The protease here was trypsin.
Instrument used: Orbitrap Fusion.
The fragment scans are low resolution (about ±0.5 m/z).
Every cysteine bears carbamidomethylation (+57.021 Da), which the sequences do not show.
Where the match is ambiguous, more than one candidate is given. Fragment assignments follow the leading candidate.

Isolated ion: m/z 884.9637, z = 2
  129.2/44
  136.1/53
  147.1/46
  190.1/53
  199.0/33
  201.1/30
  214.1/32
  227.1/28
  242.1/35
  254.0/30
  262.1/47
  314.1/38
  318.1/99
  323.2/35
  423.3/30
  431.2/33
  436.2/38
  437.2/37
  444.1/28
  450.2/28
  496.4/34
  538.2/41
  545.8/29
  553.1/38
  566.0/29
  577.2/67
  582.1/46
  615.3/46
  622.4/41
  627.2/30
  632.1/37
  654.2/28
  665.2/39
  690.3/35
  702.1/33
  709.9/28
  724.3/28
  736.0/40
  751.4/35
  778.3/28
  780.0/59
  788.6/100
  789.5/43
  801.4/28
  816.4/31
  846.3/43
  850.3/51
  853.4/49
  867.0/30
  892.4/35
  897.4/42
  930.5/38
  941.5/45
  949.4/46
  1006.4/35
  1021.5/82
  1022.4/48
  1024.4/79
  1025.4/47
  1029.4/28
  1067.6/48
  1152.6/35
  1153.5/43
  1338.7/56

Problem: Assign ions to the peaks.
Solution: 136.1 Imm-Y | 147.1 y1 | 190.1 b1 | 262.1 y2 | 318.1 b2 | 431.2 b3 | 538.2 y4 | 1024.4 y8 | 1025.4 y8 isotope | 1152.6 y9 | 1338.7 y11

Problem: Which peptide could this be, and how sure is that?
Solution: [+42.0106]-M[+15.9949]QISVKPEIFYLDK
Probability: 0.99
Competing matches: nothing close